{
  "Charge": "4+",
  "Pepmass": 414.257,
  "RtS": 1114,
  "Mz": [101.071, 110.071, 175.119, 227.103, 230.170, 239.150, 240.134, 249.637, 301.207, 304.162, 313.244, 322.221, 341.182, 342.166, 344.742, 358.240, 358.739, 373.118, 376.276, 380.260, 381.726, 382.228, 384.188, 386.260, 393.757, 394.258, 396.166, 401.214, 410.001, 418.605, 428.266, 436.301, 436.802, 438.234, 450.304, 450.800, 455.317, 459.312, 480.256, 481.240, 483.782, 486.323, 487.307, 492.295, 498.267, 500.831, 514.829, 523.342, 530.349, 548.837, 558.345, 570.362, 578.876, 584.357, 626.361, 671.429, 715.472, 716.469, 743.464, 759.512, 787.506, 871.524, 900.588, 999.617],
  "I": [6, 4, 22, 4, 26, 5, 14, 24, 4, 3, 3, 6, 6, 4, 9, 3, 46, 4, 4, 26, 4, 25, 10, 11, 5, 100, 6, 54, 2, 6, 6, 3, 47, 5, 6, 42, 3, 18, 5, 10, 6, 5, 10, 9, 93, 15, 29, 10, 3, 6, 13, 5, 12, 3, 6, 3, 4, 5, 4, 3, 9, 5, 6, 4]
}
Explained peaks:
ion	m/z
y1	175.119
y2	304.162
y3	401.214
y4	498.267
y4²⁺	249.637
y5²⁺	428.266
y6²⁺	492.295
y7²⁺	548.837
y8²⁺	584.357
b2	487.307
b3	558.345
b4	671.429
b6²⁺	578.876
b7³⁺	418.605
y3-NH3	384.188
y4-H2O	480.256
y4-NH3	481.240
y6-NH3²⁺	483.782
b6-NH3²⁺	570.362
a2	459.312
a3	530.349
precursor-NH3⁴⁺	410.001
immonium Q	101.071
whole tag	230.170
Ranked matches:
  K[TMT6plex]EAIQK[TMT6plex]PPER - 0.80
  [TMT6plex]-KEAIQK[TMT6plex]PPER - 0.15

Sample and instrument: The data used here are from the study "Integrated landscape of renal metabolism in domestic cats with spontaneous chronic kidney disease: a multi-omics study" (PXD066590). The sample under study is from Felis catus. Conditions of this sample: material: kidney medulla. Proteolytic enzyme: trypsin. Instrument of acquisition: Orbitrap Fusion Lumos.